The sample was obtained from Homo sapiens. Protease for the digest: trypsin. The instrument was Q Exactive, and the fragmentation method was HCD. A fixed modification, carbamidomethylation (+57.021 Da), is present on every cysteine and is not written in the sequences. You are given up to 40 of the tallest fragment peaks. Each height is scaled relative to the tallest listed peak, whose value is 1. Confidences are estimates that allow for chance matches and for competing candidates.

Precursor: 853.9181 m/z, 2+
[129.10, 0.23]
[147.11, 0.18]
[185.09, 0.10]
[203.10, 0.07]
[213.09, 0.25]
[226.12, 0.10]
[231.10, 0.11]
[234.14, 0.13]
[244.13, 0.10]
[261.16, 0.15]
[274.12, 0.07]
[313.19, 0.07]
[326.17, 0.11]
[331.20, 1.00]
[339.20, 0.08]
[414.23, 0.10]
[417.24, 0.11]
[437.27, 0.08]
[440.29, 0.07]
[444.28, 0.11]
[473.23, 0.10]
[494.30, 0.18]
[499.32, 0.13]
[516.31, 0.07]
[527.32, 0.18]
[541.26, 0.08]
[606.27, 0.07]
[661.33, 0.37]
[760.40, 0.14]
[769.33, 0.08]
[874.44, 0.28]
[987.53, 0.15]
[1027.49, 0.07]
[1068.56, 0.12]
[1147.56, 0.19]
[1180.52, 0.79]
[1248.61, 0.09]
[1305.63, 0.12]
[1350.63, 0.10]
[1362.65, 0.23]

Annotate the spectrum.
147.11 = y(1) +K, 606.27 = y(5), 769.33 = y(6) +Y, 1180.52 = y(9) +PWQ, 1350.63 = y(11) +GI, 244.13 = b(2) +DK, 414.23 = b(4) +LG, 527.32 = b(5) +I, 129.10 = y(1)-H2O, 226.12 = b(2)-H2O, 339.20 = b(3)-H2O, 499.32 = a(5)

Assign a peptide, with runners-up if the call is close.
DKLGIPWQYSENEK (good)

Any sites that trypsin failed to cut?
The chain stayed uncut after K2, which makes 1.

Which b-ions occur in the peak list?
b2, b4 and b5.

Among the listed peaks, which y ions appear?
y1, y5, y6, y9 and y11.